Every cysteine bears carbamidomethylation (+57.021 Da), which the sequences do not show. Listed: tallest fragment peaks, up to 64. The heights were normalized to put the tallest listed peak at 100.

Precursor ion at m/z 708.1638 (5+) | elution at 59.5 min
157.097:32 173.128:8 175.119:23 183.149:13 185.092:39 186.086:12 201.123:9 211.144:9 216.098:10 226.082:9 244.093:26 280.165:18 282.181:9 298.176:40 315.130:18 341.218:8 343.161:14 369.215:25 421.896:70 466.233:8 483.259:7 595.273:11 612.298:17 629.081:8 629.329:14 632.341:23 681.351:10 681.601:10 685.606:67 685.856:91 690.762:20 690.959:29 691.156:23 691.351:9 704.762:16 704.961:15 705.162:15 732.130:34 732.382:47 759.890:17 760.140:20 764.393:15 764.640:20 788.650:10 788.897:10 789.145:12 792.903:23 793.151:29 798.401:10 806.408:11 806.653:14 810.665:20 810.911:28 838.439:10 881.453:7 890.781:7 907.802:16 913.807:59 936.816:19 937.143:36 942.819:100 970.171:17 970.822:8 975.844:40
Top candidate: SPLANEVSPETVLRLYSQSSDGAMRVARAFER
Confidence: 0.90
Mods: none
Chemical formula: C151H246N46O50S
Monoisotopic mass: 3535.7842 Da
Explained intensity: 60%
Bonds covered: 12 of 31
Species: Homo sapiens
Precursor neutral mass: 3535.783 Da
Residues whose order the peaks leave open: T11-D21, G22-E31
Ion assignments:
a2: 157.097
internal-TV-CO: 173.128
y1: 175.119
internal-PL-CO: 183.149
b2: 185.092
internal-AN: 186.086
internal-TV: 201.123
internal-PL: 211.144
internal-SQ: 216.098
internal-NE-H2O: 226.082
internal-NE: 244.093
b3-H2O: 280.165
internal-PLA: 282.181
b3: 298.176
internal-ANE: 315.130
a4: 341.218
internal-NEV: 343.161
b4: 369.215
y11^3+: 421.896
b5-NH3: 466.233
b5: 483.259
b6-NH3: 595.273
b6: 612.298
y11^2+: 632.341
y31^5+: 690.762
y31^5+ iso1: 690.959
y31^5+ iso2: 691.156
y31^5+ iso3: 691.351
precursor-NH3^5+: 704.762
precursor-NH3^5+ iso1: 704.961
precursor-NH3^5+ iso2: 705.162
y6-NH3: 732.382
b8: 798.401
y22^3+: 838.439
y23^3+: 881.453
y24^3+: 913.807
y25^3+: 942.819
y26^3+: 975.844

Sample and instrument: The sample material stems from Homo sapiens. Digestion enzyme: trypsin. The method of fragmentation was HCD.